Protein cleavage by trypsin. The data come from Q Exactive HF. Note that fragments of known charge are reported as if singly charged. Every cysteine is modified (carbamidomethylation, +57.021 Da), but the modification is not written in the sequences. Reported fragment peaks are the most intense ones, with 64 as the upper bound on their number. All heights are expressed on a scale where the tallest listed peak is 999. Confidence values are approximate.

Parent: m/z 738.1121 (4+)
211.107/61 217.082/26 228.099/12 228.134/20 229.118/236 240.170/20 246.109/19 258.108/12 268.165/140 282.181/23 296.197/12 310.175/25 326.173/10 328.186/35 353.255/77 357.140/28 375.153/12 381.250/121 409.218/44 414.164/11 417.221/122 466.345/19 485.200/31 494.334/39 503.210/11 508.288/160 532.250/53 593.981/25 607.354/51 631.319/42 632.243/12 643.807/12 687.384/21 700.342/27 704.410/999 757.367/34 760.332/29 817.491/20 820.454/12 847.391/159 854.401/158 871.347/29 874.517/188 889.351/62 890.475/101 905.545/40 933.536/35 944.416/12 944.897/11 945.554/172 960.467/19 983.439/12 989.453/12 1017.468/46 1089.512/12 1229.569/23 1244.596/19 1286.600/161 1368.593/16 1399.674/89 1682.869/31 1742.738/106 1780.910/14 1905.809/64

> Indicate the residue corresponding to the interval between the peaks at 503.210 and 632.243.
They sit 129.033 apart, and that matches glutamate (E) (residue mass 129.043).

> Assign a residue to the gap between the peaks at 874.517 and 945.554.
Observed 71.037, residue mass 71.037, matched to alanine (A).

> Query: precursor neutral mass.
Computed: 2948.419 Da. Method: (m/z − 1.00728) × 4.

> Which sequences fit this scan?
SGTEGAEQEPPRETSADYVAGLPVVSFR [99%]

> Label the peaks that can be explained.
- 228.099: b3-H2O
- 228.134: internal VAG
- 246.109: b3
- 258.108: internal EQ
- 268.165: internal GLP
- 296.197: internal PVV
- 357.140: b4-H2O
- 375.153: b4
- 409.218: y3
- 414.164: b5-H2O
- 485.200: b6-H2O
- 503.210: b6
- 508.288: y4
- 607.354: y5
- 632.243: b7
- 687.384: y6-NH3
- 704.410: y6
- 817.491: y7
- 871.347: b9-H2O
- 874.517: y8
- 889.351: b9
- 944.416: b18-H2O²⁺
- 944.897: b18-NH3²⁺
- 945.554: y9
- 1368.593: b13
- 1742.738: b17
- 1905.809: b18

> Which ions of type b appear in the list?
b3, b4, b6, b7, b9, b13, b17 and b18.

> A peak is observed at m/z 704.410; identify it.
m/z 704.410, ion y6, the last 6 residues (PVVSFR), charge 1+.

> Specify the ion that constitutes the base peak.
The m/z 704.410 peak is y6, meaning the last 6 residues (PVVSFR), charge 1+.

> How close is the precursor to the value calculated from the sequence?
The expected m/z is 738.1111, making the error +1.4 ppm.